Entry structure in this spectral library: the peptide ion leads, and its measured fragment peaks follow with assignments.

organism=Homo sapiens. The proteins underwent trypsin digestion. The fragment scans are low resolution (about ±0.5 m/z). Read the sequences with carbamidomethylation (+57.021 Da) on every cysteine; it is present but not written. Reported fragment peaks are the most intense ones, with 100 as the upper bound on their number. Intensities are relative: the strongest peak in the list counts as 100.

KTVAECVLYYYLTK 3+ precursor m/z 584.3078
169.23:4
173.15:6
175.21:10
181.15:6
182.05:5
183.28:4
195.22:3
197.11:13
207.92:1
208.92:6
215.02:2
225.16:29
226.11:5
227.37:5
229.15:2
231.00:1
239.18:2
242.16:6
244.33:4
248.15:9 "y2"
268.03:10
270.35:10
271.29:9
272.37:10
287.27:20
289.14:15
296.28:11
324.13:13
325.46:13
361.38:10 "y3"
365.69:10
371.77:11
388.46:28
393.33:32
425.73:37 "y6++"
427.51:11
440.45:13
442.45:15 "b8-H2O++"
451.39:21 "b8++"
456.41:28
482.59:23 "y7++"
522.45:36
532.95:27 "b9++"
539.35:100
564.55:19
566.30:54
567.40:23
569.32:20
574.47:56
612.72:12
614.65:18 "b10++"
631.43:6
664.29:13
665.92:5
687.58:25 "y5"
688.37:6
712.12:10 "y11++"
730.18:7
742.45:9
744.67:16
752.56:26 "b12++ or y12-H2O++"
773.15:19
776.18:57
788.51:11 "b7"
801.55:8
803.29:27 "b13++ or y13-H2O++"
850.64:53 "y6"
852.72:7
853.64:8
870.79:5
883.51:5
901.77:16 "b8"
908.76:5
940.48:12
951.50:12
952.74:4
963.70:25 "y7"
964.92:9
985.75:5
991.65:4
1064.64:5 "b9"
1067.10:6
1081.06:4
1116.88:4
Reliability: 99%